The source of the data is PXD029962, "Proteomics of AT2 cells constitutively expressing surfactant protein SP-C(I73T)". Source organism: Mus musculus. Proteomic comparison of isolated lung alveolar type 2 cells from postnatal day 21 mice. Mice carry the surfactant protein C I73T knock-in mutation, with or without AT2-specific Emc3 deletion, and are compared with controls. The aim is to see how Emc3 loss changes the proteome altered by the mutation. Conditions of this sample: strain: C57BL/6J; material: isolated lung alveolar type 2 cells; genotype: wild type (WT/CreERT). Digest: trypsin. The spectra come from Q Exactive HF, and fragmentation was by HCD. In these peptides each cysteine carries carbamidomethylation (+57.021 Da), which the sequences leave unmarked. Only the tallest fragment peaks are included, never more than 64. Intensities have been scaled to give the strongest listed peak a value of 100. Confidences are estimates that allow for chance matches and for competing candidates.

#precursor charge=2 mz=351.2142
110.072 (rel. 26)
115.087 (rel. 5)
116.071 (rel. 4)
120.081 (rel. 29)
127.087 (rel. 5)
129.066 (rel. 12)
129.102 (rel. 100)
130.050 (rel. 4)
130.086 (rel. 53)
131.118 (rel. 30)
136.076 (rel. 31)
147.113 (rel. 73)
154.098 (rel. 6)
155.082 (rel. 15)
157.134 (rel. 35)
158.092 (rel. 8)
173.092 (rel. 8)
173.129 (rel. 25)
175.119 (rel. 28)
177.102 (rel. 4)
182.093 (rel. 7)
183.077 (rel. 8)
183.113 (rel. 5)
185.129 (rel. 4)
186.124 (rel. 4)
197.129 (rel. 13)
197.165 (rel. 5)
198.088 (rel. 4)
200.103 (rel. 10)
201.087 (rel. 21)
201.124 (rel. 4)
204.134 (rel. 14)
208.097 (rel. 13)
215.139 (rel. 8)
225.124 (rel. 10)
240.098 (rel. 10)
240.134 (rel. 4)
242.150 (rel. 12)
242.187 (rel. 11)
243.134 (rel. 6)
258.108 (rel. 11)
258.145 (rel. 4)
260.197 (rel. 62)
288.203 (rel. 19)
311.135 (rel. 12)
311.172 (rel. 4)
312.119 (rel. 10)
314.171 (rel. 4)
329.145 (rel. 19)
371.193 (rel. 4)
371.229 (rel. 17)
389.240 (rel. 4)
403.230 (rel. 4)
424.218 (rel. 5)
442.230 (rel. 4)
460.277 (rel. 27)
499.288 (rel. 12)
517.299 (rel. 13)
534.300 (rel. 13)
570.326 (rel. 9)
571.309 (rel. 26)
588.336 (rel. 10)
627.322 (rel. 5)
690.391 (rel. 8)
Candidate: ALEGALK, 0.70 / ALGALEK, 0.20
Observed mass: 700.414 Da
Interpreted peaks, taking the likeliest candidate:
y1-H2O	129.102
y1-NH3	130.086
y1	147.113
a2	157.134
b2	185.129
EGA-H2O internal	240.098
GAL internal	242.150
y2-H2O	242.187
EGA internal	258.108
y2	260.197
b3	314.171
b4	371.193
y4-NH3	371.229
b5-H2O	424.218
b5	442.230
y5-H2O	499.288
y5	517.299